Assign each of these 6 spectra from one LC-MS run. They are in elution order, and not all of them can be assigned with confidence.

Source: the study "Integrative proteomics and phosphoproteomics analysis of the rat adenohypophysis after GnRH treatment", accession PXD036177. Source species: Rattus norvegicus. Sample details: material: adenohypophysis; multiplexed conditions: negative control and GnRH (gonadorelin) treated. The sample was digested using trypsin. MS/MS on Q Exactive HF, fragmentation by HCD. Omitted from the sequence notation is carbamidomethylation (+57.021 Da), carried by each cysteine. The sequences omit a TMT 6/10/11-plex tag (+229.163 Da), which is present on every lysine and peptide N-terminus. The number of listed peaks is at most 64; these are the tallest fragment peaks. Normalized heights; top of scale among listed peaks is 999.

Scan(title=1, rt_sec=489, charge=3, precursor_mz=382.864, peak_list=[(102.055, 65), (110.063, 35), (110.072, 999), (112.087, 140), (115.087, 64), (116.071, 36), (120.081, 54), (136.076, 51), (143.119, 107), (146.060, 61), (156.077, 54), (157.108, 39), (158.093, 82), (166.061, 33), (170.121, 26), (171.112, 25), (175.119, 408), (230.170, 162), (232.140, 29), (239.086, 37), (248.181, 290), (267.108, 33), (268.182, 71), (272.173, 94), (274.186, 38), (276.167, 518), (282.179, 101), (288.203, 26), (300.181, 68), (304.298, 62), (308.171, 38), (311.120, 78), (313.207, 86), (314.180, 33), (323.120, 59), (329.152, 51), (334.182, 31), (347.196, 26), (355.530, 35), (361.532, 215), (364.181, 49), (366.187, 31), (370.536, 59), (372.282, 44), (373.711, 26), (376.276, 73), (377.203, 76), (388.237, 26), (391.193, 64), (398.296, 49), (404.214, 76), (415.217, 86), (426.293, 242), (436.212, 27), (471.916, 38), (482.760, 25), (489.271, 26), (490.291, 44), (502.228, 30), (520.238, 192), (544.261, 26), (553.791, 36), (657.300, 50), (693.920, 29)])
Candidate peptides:
1) M(+15.99)IHEDTR - high, 99%
Calculated monoisotopic mass: 1145.5702 Da | Species: Rattus norvegicus
Ions assigned: 175.119: y1+ +R, 276.167: y2+ +T, 391.193: y3+ +D, 520.238: y4+ +E, 657.300: y5+ +H, 329.152: y5++, 377.203: b1+ +M(+15.99), 490.291: b2+ +I, 314.180: b3++ +H, 436.212: b5++ +ED, 157.108: y1-H2O+, 158.093: y1-NH3+, 502.228: y4-H2O+, 426.293: b2-CH4SO+, 361.532: p-CH4SO+++, 267.108: HE internal, 102.055: imm. E, 110.072: imm. H, 112.087: imm. R-NH3, 230.170: whole tag

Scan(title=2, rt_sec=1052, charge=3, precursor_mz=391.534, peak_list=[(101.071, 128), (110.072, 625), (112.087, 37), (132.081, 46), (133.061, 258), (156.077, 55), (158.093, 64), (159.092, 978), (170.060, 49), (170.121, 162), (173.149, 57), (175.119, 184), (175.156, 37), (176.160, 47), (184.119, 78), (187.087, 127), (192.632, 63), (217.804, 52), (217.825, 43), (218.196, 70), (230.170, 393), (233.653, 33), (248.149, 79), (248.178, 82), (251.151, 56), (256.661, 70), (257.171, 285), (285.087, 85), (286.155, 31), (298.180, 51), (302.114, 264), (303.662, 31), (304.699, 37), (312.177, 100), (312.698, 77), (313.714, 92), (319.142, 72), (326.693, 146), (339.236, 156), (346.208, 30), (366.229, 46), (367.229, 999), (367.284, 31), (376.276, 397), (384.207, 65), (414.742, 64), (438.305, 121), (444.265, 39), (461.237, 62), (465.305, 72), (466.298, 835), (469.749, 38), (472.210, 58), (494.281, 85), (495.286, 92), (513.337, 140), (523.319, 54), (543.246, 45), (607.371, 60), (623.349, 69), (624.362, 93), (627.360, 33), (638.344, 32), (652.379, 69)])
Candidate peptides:
1) DVWAHCR - fairly high, 90%
Calculated monoisotopic mass: 1171.5760 Da | Species: Rattus norvegicus
Ions assigned: 175.119: y1+ +R, 472.210: y3+ +HC, 543.246: y4+ +A, 444.265: b2+ +DV, 158.093: y1-NH3+, 110.072: imm. H, 112.087: imm. R-NH3, 159.092: imm. W, 230.170: whole tag

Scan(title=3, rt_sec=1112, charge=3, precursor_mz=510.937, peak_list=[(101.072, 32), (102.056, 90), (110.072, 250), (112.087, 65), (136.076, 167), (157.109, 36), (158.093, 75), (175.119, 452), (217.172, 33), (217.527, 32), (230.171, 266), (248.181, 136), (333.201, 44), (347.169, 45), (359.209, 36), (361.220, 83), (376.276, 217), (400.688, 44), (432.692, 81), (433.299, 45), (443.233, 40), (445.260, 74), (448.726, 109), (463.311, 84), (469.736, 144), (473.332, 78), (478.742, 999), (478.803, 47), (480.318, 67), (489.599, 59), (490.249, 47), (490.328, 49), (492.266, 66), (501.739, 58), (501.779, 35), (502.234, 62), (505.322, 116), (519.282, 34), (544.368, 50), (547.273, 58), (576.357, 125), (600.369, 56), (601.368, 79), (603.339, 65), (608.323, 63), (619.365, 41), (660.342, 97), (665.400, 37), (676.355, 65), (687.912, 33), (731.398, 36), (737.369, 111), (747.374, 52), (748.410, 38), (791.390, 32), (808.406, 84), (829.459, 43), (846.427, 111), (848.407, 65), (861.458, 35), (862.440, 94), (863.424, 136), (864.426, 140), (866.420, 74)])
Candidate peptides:
1) SQYEAM(+15.99)AEK - high, 99%
Calculated monoisotopic mass: 1529.7801 Da
Ions assigned: 376.276: y1+ +K, 505.322: y2+ +E, 576.357: y3+ +A, 445.260: b2+ +SQ, 608.323: b3+ +Y, 737.369: b4+ +E, 808.406: b5+ +A, 489.599: p-CH4SO+++, 101.072: imm. Q, 102.056: imm. E, 136.076: imm. Y, 230.171: whole tag

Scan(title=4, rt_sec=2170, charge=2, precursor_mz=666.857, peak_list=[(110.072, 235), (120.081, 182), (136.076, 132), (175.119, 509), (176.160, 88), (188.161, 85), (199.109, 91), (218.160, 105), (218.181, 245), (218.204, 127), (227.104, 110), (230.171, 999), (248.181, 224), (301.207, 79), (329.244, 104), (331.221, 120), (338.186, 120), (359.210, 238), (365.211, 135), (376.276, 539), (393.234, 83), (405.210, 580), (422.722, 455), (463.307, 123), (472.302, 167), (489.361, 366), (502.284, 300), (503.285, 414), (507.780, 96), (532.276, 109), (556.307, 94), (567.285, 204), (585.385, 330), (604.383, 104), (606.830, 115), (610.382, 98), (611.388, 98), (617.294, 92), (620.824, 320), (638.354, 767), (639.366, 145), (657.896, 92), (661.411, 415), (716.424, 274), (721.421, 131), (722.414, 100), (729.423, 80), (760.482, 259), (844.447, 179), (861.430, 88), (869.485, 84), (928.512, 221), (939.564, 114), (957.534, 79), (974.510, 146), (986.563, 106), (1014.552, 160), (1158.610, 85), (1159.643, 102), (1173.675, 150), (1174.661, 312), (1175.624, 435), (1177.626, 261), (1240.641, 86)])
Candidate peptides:
1) ELLMPDTER - high, 99%
Calculated monoisotopic mass: 1331.6958 Da | Species: Rattus norvegicus
Ions assigned: 175.119: y1+ +R, 405.210: y3+ +TE, 617.294: y5+ +PD, 861.430: y7+ +LM, 974.510: y8+ +L, 359.210: b1+ +E, 472.302: b2+ +L, 585.385: b3+ +L, 716.424: b4+ +M, 928.512: b6+ +PD, 1158.610: b8+ +TE, 331.221: a1+, 230.171: whole tag
Another precursor seems to contribute: REVDDLGPEVGDIK, 3+, precursor 667.38. Ions: 489.361: y2+, 661.411: y4+, 760.482: y5+, 844.447: b5+, 957.534: b6+, 1014.552: b7+, 1240.641: b9+

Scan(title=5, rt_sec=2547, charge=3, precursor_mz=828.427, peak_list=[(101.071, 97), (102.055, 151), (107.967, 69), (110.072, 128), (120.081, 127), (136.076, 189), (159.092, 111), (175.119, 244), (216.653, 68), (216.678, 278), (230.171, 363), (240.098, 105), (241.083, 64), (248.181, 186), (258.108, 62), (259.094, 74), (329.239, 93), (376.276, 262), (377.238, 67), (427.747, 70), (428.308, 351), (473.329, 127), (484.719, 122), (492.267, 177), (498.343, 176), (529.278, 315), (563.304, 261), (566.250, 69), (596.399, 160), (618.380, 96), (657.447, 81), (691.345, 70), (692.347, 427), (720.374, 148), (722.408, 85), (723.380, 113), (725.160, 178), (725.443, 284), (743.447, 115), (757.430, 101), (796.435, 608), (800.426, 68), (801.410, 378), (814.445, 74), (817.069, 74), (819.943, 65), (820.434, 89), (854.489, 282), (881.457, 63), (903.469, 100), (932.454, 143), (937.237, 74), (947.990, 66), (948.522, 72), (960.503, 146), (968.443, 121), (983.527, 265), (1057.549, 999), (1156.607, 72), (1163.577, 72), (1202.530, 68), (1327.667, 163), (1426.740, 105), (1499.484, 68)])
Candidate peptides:
1) VVPAEEEQTDVPGCSSAPLLR - high, 99%
Calculated monoisotopic mass: 2482.2576 Da
Ions assigned: 175.119: y1+ +R, 498.343: y4+ +PLL, 743.447: y7+ +SSA, 903.469: y8+ +C, 960.503: y9+ +G, 1057.549: y10+ +P, 529.278: y10++, 1156.607: y11+ +V, 329.239: b1+ +V, 428.308: b2+ +V, 596.399: b4+ +PA, 725.443: b5+ +E, 854.489: b6+ +E, 983.527: b7+ +E, 1327.667: b10+ +QTD, 1426.740: b11+ +V, 101.071: imm. Q, 102.055: imm. E, 230.171: whole tag

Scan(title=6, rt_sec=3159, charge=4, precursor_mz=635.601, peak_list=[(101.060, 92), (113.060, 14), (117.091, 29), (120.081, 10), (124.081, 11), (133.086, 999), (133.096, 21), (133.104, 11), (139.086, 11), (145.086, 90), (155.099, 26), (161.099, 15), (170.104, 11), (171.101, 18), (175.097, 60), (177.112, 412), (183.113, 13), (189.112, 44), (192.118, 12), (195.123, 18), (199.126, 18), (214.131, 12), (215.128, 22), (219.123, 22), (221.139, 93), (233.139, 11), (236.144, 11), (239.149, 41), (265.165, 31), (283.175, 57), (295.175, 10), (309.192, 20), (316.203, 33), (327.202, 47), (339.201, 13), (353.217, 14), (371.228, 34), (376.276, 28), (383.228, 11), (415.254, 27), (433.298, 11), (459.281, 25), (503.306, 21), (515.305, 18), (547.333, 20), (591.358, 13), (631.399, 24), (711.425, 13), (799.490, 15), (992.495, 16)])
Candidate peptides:
1) VADPVVTFCETVVETSSLK - low, 60%
Ions assigned: 376.276: y1+ +K, 515.305: b3+ +VAD, 711.425: b5+ +PV, 120.081: imm. F